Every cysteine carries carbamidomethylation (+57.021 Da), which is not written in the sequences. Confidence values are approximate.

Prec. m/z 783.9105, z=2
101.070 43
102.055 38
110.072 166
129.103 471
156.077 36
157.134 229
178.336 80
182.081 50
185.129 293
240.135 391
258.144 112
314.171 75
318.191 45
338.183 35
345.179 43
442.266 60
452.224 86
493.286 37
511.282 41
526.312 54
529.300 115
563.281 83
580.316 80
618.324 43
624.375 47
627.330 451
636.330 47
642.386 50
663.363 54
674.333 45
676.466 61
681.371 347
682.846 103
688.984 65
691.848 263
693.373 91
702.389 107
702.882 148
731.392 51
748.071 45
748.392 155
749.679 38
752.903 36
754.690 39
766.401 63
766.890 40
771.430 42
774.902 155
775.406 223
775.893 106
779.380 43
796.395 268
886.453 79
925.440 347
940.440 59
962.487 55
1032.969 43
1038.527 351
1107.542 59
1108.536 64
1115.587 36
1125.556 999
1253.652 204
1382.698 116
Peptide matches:
  ALEKSLEDTKNRY 0.99
Modifications: none; Elemental formula: C67H111N19O24; Precursor error: +1.0 ppm; Share of listed intensity explained: 76%; Cleavages seen: 12 of 12; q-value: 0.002; Taxon: Homo sapiens; Cleavage: one end was not made by the enzyme
Assignments: 102.055 [Imm-E] | 157.134 [a2] | 182.081 [y1] | 185.129 [b2] | 240.135 [int(EK-H2O)] | 258.144 [int(EK)] | 314.171 [b3] | 338.183 [y2] | 345.179 [int(EKS)] | 442.266 [b4] | 452.224 [y3] | 511.282 [b5-H2O] | 529.300 [b5] | 563.281 [y9++] | 580.316 [y4] | 618.324 [y10-H2O++] | 624.375 [b6-H2O] | 627.330 [y10++] | 642.386 [b6] | 663.363 [y5-H2O] | 681.371 [y5] | 682.846 [y11-H2O++] | 691.848 [y11++] | 693.373 [b12++] | 748.392 [y12++] | 771.430 [b7] | 774.902 [precursor-H2O++] | 775.406 [precursor-NH3++] | 779.380 [y6-NH3] | 796.395 [y6] | 886.453 [b8] | 925.440 [y7] | 1038.527 [y8] | 1107.542 [y9-H2O] | 1108.536 [y9-NH3] | 1115.587 [b10] | 1125.556 [y9] | 1253.652 [y10] | 1382.698 [y11]

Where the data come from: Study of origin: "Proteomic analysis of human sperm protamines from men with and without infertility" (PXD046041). Species sampled: Homo sapiens. Sample conditions: material: sperm; extract: acid-extracted protamines, gel bands of protamine 1 and 2. The proteins had been digested by chymotrypsin. The instrument used was Orbitrap Fusion Lumos.